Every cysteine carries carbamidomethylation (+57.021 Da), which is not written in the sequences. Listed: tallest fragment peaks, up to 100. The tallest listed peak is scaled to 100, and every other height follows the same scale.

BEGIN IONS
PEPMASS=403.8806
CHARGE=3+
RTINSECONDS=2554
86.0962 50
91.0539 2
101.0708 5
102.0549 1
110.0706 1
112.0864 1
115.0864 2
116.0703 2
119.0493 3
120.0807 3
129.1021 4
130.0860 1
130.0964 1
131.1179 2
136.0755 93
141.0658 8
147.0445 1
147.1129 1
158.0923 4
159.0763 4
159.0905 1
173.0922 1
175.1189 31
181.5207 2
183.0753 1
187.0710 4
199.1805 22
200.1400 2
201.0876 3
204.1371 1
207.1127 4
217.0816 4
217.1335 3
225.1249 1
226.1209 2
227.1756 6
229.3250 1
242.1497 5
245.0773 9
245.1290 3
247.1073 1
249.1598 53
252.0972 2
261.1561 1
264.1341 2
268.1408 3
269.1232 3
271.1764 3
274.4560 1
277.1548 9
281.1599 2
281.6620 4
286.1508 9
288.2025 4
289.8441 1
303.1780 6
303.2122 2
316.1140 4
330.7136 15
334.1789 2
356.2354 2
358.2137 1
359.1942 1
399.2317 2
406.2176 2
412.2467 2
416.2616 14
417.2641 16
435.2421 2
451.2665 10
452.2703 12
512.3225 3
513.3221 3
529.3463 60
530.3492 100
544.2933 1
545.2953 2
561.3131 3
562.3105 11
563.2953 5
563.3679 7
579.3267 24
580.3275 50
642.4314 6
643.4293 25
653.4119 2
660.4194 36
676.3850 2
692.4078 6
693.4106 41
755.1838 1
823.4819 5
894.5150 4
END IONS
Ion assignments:
y1 +R	175.12
y2 +K	303.21
y4 +FL	563.37
y5 +P	660.42
y5++	330.71
y6 +Y	823.48
y6++	412.25
y7 +A	894.52
b2 +AD	187.07
b3 +E	316.11
y1-NH3	158.09
y3-NH3++	200.14
a2	159.08
PFL internal	358.21
immonium L/I	86.10
immonium E	102.05
immonium R-NH3	112.09
immonium F	120.08
immonium Y	136.08
Possible identities:
* ADEAYPFLKR [confident, 99%]
PTMs: none | Explained intensity: 31% | Cleavages seen: 7 of 9 | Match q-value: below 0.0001 | Protein match: Eukaryotic translation initiation factor 3 subunit M (TGME49_217820, A0A125YQV0) | Protein positions: 225-234 | Order not fixed by the main ion series: A1-D2, F7-L8

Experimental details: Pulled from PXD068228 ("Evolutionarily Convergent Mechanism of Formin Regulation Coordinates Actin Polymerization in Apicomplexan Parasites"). The sample material stems from Toxoplasma gondii ME49. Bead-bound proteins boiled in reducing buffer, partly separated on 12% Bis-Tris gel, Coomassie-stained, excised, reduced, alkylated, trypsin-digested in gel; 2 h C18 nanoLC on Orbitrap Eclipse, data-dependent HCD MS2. Recorded for this sample: strain: ME49; extract: in-gel tryptic digest. Enzyme: trypsin. Instrument used: Orbitrap Eclipse.